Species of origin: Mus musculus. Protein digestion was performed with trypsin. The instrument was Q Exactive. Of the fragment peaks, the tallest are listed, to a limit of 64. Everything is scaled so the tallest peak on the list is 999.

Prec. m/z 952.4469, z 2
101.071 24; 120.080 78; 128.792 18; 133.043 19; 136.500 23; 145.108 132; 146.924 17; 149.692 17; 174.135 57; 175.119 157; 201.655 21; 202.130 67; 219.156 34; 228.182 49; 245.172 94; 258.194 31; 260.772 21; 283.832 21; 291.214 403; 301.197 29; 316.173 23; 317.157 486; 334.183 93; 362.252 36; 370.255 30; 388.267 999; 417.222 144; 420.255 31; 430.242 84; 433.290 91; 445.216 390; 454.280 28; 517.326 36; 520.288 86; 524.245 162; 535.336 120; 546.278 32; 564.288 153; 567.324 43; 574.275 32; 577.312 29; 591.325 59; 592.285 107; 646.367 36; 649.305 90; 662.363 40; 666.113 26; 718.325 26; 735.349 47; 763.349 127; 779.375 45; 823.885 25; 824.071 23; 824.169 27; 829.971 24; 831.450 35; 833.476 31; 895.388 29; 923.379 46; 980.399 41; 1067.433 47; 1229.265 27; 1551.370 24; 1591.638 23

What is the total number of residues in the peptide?
Residues: 15.

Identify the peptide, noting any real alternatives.
(+144.10)-GDQFGNC(+57.02)GSSSQFPK(+144.10) (prob. 99%)

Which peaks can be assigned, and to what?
[(291.214, "y1"), (388.267, "y2"), (535.336, "y3"), (202.130, "b1"), (317.157, "b2"), (445.216, "b3"), (592.285, "b4"), (649.305, "b5"), (763.349, "b6"), (923.379, "b7"), (980.399, "b8"), (1067.433, "b9"), (370.255, "y2-H2O"), (517.326, "y3-H2O"), (646.367, "y4-NH3"), (574.275, "b4-H2O"), (174.135, "a1"), (417.222, "a3"), (564.288, "a4"), (735.349, "a6"), (895.388, "a7"), (101.071, "imm(Q)"), (120.080, "imm(F)"), (133.043, "imm(C(cam))"), (145.108, "intact tag")]